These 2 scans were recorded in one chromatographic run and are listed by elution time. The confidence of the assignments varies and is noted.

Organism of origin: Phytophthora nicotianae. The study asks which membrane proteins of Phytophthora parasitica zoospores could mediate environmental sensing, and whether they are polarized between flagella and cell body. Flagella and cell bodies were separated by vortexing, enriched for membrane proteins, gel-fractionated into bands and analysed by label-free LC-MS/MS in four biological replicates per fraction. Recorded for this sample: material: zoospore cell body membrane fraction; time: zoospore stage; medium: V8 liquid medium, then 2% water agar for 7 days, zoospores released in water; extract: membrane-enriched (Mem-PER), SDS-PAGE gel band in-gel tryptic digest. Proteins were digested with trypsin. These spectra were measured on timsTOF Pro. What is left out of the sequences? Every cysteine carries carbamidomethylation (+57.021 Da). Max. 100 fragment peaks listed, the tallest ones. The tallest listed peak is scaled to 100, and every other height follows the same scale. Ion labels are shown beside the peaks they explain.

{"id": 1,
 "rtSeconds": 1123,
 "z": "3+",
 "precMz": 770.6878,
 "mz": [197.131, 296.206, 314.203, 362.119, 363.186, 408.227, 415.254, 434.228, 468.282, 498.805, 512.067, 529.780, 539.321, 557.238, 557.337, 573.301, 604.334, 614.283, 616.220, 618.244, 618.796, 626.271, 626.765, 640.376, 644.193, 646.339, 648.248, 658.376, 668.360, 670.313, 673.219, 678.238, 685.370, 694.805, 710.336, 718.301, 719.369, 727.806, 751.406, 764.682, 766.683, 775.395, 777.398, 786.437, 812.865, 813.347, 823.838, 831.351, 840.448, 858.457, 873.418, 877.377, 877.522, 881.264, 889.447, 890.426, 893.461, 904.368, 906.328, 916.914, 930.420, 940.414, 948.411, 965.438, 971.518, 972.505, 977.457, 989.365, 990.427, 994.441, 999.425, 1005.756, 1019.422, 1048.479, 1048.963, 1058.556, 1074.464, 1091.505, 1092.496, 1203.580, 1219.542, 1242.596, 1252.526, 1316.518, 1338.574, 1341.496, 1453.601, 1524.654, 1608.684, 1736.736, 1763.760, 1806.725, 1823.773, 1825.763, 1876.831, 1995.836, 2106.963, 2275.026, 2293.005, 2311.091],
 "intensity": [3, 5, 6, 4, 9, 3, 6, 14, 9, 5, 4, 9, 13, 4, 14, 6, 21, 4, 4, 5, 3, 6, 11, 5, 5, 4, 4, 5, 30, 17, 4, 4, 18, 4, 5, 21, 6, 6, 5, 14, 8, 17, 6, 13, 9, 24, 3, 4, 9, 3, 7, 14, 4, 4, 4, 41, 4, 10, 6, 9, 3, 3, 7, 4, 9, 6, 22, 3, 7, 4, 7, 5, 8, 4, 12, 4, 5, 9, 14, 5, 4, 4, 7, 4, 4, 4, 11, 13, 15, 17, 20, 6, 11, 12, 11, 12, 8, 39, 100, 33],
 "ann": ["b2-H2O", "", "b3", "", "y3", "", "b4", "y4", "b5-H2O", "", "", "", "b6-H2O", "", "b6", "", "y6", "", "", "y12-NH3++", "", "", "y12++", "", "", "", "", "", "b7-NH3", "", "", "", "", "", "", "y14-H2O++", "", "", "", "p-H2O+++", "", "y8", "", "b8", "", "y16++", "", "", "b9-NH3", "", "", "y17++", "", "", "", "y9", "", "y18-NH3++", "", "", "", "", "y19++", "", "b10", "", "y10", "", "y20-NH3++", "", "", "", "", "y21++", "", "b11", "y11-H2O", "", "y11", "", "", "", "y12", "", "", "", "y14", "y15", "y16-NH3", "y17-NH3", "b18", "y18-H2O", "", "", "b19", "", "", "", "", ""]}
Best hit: LTVTAAQTANSCN[Deamidated]SDGNGIADTK (fairly confident); else LTVTAAQTAN[Deamidated]SCNSDGNGIADTK (doubtful)
Too few site-determining ions to place the modification firmly.
Explained intensity: 48% | Residues whose order the peaks leave open: L1-T2, G16-N17, D21-K23

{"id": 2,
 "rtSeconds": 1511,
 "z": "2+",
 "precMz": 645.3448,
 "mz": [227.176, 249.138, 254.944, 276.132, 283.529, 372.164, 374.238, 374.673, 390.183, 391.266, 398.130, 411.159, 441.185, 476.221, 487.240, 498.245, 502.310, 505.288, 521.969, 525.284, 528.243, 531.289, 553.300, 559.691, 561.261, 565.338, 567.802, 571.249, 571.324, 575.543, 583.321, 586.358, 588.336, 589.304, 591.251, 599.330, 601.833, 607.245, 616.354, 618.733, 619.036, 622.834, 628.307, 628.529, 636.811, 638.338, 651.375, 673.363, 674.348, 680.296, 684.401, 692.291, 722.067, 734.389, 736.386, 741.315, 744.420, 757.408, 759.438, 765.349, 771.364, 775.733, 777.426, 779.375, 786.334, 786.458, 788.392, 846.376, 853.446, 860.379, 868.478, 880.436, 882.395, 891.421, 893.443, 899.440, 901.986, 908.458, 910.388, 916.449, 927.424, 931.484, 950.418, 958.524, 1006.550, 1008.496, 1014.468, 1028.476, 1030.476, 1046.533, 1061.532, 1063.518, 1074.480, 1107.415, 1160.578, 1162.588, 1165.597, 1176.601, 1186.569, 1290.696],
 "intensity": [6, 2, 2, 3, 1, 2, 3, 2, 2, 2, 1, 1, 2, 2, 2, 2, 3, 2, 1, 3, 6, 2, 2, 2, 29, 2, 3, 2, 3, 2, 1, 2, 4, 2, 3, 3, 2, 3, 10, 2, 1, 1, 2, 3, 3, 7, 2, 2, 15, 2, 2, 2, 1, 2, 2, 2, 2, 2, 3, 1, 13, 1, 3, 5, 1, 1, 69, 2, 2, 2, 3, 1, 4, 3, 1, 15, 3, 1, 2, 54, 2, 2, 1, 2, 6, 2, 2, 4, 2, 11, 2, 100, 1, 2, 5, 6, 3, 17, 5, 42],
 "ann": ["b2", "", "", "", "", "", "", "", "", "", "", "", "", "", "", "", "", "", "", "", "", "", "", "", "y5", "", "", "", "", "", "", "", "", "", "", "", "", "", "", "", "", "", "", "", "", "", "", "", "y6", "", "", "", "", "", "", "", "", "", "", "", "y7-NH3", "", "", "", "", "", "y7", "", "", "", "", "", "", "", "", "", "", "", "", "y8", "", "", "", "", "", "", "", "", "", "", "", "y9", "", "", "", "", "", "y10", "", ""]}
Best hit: LLFQNINN[Deamidated]NAK (doubtful); else LLFQNIN[Deamidated]NNAK (doubtful); else LLFQNINNN[Deamidated]AK (doubtful)
Too few site-determining ions to place the modification firmly.